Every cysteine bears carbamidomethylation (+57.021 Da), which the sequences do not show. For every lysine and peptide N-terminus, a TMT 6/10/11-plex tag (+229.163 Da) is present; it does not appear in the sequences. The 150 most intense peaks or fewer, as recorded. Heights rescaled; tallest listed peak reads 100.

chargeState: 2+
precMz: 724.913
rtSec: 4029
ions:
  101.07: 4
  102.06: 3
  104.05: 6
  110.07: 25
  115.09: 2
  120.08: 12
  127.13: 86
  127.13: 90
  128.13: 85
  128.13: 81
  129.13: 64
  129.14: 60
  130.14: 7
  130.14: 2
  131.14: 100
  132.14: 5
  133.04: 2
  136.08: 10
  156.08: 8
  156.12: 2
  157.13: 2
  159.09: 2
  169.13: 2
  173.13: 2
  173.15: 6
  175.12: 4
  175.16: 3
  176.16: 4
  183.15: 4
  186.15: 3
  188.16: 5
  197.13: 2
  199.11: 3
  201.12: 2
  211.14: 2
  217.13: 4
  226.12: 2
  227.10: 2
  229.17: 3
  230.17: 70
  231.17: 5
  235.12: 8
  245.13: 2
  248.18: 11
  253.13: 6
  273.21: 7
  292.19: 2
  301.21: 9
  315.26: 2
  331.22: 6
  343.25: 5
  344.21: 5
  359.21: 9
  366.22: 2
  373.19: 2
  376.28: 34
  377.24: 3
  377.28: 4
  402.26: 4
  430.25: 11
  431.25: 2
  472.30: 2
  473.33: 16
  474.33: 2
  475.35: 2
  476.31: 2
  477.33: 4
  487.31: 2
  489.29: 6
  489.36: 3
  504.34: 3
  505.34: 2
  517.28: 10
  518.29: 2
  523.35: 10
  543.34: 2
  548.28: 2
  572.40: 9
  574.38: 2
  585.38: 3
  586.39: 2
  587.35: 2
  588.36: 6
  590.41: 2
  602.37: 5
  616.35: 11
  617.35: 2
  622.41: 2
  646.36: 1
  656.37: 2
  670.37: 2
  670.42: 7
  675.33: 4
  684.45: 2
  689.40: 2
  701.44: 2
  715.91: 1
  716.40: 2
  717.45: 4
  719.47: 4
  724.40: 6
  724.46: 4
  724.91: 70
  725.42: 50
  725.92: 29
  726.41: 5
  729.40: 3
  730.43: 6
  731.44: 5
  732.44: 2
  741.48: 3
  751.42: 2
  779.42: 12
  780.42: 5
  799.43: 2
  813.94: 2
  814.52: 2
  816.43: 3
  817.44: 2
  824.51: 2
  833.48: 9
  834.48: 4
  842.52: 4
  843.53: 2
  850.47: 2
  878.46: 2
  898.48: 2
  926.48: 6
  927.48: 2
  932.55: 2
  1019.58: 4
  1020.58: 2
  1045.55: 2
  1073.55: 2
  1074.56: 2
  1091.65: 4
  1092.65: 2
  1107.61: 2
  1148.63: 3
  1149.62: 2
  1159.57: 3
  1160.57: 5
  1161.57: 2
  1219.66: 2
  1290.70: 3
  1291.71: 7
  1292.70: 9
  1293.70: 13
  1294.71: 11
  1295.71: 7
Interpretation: AESVYFFK
Match confidence: 0.99
Also possible: -
Molecular formula: C65[13C]8H107N11[15N]2O17
Matched intensity: 73%
Bonds covered: 7 of 7
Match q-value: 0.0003
From protein: Proteoglycan 4b (prg4b, I3JUS2)
Position in protein: 490-497
Observed mass: 1447.811 Da
Interpreted peaks: 376.28 -> y1 +K; 523.35 -> y2 +F; 670.42 -> y3 +F; 833.48 -> y4 +Y; 932.55 -> y5 +V; 1019.58 -> y6 +S; 1148.63 -> y7 +E; 301.21 -> b1 +A; 430.25 -> b2 +E; 517.28 -> b3 +S; 616.35 -> b4 +V; 779.42 -> b5 +Y; 926.48 -> b6 +F; 1073.55 -> b7 +F; 505.34 -> y2-H2O; 273.21 -> a1; 402.26 -> a2; 489.29 -> a3; 588.36 -> a4; 751.42 -> a5; 1045.55 -> a7; 715.91 -> parent-H2O 2+; 716.40 -> parent-NH3 2+; 724.91 -> parent 2+; 102.06 -> immonium E; 120.08 -> immonium F; 136.08 -> immonium Y; 230.17 -> tag ion; 127.13 -> reporter ion; 127.13 -> reporter ion; 128.13 -> reporter ion; 128.13 -> reporter ion; 129.13 -> reporter ion; 129.14 -> reporter ion; 130.14 -> reporter ion; 130.14 -> reporter ion; 131.14 -> reporter ion; 132.14 -> reporter ion 13C; 231.17 -> tag ion 13C; 377.28 -> y1 13C; 431.25 -> b2 13C; 518.29 -> b3 13C; 617.35 -> b4 13C; 725.42 -> parent 2+ 13C; 725.92 -> parent 2+ 13C2; 726.41 -> parent 2+ 13C3; 780.42 -> b5 13C; 834.48 -> y4 13C; 927.48 -> b6 13C; 1020.58 -> y6 13C; 1074.56 -> b7 13C; 1149.62 -> y7 13C
Further peaks fit a co-eluting peptide: EPFQFPVK (2+, m/z 725.43): 475.35 -> y2; 572.40 -> y3; 719.47 -> y4; 878.46 -> b5; 1091.65 -> y7

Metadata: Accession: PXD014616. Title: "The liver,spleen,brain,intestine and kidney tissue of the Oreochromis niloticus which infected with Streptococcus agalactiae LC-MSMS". Organism: Oreochromis niloticus niloticus. Nile tilapia were infected with a virulent Streptococcus agalactiae strain (HN016) or its attenuated passage-derived strain (YM001), alongside uninfected controls, to study how the pathogen causes acute meningitis. Host tissues were analysed by TMT-labelled quantitative proteomics with high-pH peptide fractionation. The sample: fraction: 5. Proteolysis was carried out with trypsin. Mass spectrometer: Q Exactive. Fragmentation method: HCD.